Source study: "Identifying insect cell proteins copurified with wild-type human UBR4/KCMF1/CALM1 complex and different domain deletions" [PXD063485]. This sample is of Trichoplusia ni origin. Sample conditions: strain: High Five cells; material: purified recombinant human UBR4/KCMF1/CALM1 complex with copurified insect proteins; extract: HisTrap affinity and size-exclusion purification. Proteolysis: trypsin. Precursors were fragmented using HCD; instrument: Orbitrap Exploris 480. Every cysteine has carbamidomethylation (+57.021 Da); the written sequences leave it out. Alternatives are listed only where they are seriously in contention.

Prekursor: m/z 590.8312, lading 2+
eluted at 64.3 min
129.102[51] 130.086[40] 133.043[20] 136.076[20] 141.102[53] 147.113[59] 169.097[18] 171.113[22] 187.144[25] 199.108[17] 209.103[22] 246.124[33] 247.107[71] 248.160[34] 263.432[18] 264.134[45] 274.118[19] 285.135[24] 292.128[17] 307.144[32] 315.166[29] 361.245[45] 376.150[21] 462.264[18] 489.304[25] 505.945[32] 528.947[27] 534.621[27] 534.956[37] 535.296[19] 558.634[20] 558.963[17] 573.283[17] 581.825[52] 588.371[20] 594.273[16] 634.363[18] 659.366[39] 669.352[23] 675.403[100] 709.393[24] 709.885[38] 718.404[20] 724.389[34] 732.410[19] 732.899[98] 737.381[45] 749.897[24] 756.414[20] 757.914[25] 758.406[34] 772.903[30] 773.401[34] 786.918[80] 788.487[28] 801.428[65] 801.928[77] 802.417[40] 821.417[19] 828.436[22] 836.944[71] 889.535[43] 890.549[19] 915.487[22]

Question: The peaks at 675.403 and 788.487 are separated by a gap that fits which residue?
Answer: Peak-to-peak difference 113.084; matches leucine or isoleucine (L/I), residue mass 113.084.

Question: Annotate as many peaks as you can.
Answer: [(147.113, "y1"), (248.160, "y2"), (361.245, "y3"), (489.304, "y4"), (588.371, "y5"), (675.403, "y6"), (788.487, "y7"), (889.535, "y8"), (292.128, "b2"), (129.102, "y1-H2O"), (130.086, "y1-NH3"), (274.118, "b2-H2O"), (376.150, "b3-NH3"), (915.487, "b8-H2O"), (264.134, "a2"), (581.825, "prec-H2O++"), (315.166, "internal-SVQ"), (136.076, "immonium Y")]

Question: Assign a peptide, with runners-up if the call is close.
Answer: QYTLSVQITK (high, 99%)

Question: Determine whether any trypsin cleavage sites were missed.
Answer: Missed sites: 0.

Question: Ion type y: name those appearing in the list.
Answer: y1, y2, y3, y4, y5, y6, y7 and y8.

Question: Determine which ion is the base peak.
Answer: Peak m/z 675.403 -> y6: the last 6 residues (SVQITK), charge 1+.

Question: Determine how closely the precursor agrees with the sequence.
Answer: Theoretical m/z 590.8322; mass error -1.8 ppm.